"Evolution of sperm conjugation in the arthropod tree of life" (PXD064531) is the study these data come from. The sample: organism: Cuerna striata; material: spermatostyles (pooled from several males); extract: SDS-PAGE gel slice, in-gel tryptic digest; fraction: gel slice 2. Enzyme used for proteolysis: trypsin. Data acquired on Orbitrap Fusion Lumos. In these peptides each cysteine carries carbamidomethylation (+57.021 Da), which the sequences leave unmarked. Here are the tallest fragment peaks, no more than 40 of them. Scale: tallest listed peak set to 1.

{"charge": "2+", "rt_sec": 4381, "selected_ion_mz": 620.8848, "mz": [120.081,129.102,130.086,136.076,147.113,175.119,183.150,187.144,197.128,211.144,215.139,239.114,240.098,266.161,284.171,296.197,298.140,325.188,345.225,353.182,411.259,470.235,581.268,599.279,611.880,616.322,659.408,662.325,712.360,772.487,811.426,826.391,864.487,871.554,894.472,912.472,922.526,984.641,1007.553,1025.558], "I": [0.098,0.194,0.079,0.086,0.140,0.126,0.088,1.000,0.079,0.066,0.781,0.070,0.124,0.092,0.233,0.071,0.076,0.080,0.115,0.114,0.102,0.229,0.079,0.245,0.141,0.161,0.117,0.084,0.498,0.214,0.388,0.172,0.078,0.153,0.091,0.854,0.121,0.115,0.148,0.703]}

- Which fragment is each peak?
  147.113: y1 +K
659.408: y6
772.487: y7 +L
871.554: y8 +V
984.641: y9 +I
129.102: y1-H2O
130.086: y1-NH3
239.114: b2-H2O
240.098: b2-NH3
353.182: b3-NH3
864.487: b8-H2O
611.880: parent-H2O++

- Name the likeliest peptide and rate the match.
  QQIVLATQLVK
Posterior probability: 99%
Likely also present: TLLTVLEGEHK/2 at m/z 620.35, with b2 215.139, y2 284.171, y4 470.235, y5 599.279, y6 712.360, y7 811.426, y8 912.472, y9 1025.558